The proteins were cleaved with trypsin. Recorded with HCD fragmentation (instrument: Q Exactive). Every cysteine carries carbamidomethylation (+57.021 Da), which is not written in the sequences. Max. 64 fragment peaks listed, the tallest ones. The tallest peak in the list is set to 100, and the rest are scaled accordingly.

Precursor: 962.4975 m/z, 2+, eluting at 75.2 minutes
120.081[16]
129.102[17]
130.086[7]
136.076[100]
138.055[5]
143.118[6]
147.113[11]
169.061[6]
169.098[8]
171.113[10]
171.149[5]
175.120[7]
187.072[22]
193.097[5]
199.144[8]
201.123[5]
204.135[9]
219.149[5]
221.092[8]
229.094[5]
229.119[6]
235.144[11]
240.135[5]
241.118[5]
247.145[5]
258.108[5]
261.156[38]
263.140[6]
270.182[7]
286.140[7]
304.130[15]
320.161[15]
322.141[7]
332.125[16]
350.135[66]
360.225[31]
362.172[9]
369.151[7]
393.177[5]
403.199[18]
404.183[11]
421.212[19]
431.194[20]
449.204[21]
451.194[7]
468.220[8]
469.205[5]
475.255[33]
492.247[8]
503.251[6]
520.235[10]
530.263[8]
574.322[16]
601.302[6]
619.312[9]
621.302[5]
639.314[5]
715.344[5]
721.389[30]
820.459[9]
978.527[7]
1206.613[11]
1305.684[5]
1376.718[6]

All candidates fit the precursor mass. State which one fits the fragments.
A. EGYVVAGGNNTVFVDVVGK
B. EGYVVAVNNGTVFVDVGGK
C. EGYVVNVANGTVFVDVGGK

Answer: B (EGYVVAVNNGTVFVDVGGK). b and y ion matches: 8 for A, 16 for B and 13 for C.

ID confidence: very high, 99%
Labelled peaks: 120.08 immonium F; 129.10 y(1)-18; 130.09 y(1)-17; 136.08 immonium Y; 143.12 int VA-28; 147.11 y(1); 169.06 b(2)-18; 171.11 int VA; 171.15 int VV-28; 187.07 b(2); 193.10 int GY-28; 199.14 int VV; 201.12 int TV; 204.14 y(2); 219.15 int VF-28; 221.09 int GY; 229.09 int NN; 235.14 int YV-28; 247.15 int VF; 261.16 y(3); 263.14 int YV; 270.18 int VVA; 320.16 int GYV; 322.14 a(3); 332.13 b(3)-18; 350.14 b(3); 360.23 y(4); 362.17 int FVD; 421.21 a(4); 431.19 b(4)-18; 449.20 b(4); 475.26 y(5); 530.26 b(5)-18; 574.32 y(6); 601.30 b(6)-18; 619.31 b(6); 721.39 y(7); 820.46 y(8); 978.53 y(10); 1206.61 y(12); 1305.68 y(13); 1376.72 y(14)